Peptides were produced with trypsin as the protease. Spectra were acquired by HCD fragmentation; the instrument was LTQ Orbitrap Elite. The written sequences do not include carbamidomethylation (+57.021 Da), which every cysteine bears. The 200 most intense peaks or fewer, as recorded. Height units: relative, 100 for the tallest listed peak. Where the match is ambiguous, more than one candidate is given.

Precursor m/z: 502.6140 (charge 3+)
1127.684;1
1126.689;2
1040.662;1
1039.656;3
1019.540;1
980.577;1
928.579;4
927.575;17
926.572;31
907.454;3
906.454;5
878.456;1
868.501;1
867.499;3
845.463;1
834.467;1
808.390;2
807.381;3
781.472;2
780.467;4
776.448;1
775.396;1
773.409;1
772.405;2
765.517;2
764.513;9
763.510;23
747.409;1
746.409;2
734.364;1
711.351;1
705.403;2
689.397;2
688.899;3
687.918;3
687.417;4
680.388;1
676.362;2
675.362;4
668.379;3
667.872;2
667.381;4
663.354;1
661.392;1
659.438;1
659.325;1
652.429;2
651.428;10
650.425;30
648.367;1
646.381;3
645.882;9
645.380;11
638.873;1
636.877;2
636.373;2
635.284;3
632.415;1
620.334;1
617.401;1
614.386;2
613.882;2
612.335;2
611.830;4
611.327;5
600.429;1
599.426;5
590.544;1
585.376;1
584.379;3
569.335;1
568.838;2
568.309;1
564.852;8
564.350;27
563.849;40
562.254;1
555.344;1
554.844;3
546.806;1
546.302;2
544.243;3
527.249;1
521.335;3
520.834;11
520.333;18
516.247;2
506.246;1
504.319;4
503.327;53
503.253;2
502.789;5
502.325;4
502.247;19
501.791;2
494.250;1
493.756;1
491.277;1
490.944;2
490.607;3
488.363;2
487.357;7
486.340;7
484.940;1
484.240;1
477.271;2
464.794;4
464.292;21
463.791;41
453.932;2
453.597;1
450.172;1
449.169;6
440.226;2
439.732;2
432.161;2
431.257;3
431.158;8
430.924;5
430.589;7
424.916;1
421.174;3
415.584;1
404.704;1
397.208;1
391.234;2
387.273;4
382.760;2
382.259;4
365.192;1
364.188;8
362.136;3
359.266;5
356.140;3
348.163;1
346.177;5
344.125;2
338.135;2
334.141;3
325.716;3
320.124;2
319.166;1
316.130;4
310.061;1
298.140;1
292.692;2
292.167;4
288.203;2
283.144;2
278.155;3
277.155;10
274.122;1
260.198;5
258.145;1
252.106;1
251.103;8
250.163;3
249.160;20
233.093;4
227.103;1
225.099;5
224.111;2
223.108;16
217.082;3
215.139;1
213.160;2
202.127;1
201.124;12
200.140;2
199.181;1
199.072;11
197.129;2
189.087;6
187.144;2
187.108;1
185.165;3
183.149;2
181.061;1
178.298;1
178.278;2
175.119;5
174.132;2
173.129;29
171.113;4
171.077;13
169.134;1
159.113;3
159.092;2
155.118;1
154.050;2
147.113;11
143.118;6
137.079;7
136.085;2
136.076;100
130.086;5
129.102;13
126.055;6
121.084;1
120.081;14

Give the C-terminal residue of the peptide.
K, lysine.

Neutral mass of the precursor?
M = (m/z − 1.00728) × 3 = 1504.820 Da.

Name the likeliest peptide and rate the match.
ESYSIYIYKVLK (0.99)

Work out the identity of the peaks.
{"129.102": "y(1)-H2O+", "130.086": "y(1)-NH3+", "136.076": "imm. Y", "137.079": "imm. Y isotope", "147.113": "y(1)+", "173.129": "SI-CO internal", "174.132": "SI-CO internal isotope", "185.165": "VL-CO internal", "189.087": "a(2)+", "199.072": "b(2)-H2O+", "201.124": "SI internal", "202.127": "SI internal isotope", "213.160": "VL internal", "217.082": "b(2)+", "223.108": "SY-CO internal", "224.111": "SY-CO internal isotope", "233.093": "SY-H2O internal", "249.160": "IY-CO internal", "250.163": "IY-CO internal isotope", "251.103": "SY internal", "252.106": "SY internal isotope", "260.198": "y(2)+", "277.155": "IY internal", "292.167": "YK internal", "320.124": "SYS-H2O internal", "325.716": "y(5)++", "338.135": "SYS internal", "346.177": "YSI-H2O internal", "359.266": "y(3)+", "362.136": "b(3)-H2O+", "364.188": "YSI internal", "365.192": "YSI internal isotope", "382.259": "y(6)++", "382.760": "y(6)++ isotope", "391.234": "YKV internal", "430.589": "y(10)+++", "430.924": "y(10)+++ isotope", "431.257": "y(10)+++ 2nd isotope", "449.169": "b(4)-H2O+", "450.172": "b(4)-H2O+ isotope", "463.791": "y(7)++", "464.292": "y(7)++ isotope", "464.794": "y(7)++ 2nd isotope", "477.271": "SIYI internal", "487.357": "y(4)+", "488.363": "y(4)+ isotope", "504.319": "IYKV internal", "520.333": "y(8)++", "520.834": "y(8)++ isotope", "521.335": "y(8)++ 2nd isotope", "527.249": "YSIY internal", "554.844": "y(9)-H2O++", "555.344": "y(9)-H2O++ isotope", "562.254": "b(5)-H2O+", "563.849": "y(9)++", "564.350": "y(9)++ isotope", "564.852": "y(9)++ 2nd isotope", "636.373": "y(10)-H2O++", "636.877": "y(10)-H2O++ isotope", "645.380": "y(10)++", "645.882": "y(10)++ isotope", "646.381": "y(10)++ 2nd isotope", "650.425": "y(5)+", "651.428": "y(5)+ isotope", "652.429": "y(5)+ 2nd isotope", "680.388": "y(11)-NH3++", "688.899": "y(11)++", "689.397": "y(11)++ isotope", "763.510": "y(6)+", "764.513": "y(6)+ isotope", "765.517": "y(6)+ 2nd isotope", "926.572": "y(7)+", "927.575": "y(7)+ isotope", "928.579": "y(7)+ 2nd isotope", "1039.656": "y(8)+", "1040.662": "y(8)+ isotope", "1126.689": "y(9)+", "1127.684": "y(9)+ isotope"}